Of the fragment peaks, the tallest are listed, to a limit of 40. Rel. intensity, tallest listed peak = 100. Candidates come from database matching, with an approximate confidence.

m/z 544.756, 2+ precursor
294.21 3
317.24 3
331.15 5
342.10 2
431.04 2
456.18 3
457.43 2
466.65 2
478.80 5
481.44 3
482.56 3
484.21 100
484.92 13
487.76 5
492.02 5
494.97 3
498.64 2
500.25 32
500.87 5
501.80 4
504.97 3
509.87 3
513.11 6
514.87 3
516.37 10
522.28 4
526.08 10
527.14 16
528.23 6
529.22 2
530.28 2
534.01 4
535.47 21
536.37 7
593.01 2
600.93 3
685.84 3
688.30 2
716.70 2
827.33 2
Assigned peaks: 484.21 = y4; 516.37 = b5-18; 535.47 = precursor-18(2+)
Putative IDs: {"VAESM(ox)APDPR": "80%", "something unlisted": "20%"}

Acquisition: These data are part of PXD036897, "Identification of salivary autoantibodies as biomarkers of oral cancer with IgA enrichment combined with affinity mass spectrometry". Sample origin: Homo sapiens. Experimental condition: run type: fraction series; strain: OECM-1 and SCC4 cell lysate (mixed); material: antigens immunoprecipitated with salivary IgA; treatment: pull-down with pooled salivary IgA (peptide M beads); extract: SDS-PAGE in-gel tryptic digest; fraction: gel slice 04. The proteins were cleaved with trypsin. The measurements used LTQ Orbitrap XL as the mass spectrometer and CID for fragmentation. MS2 resolution: low (0.5 m/z tolerance).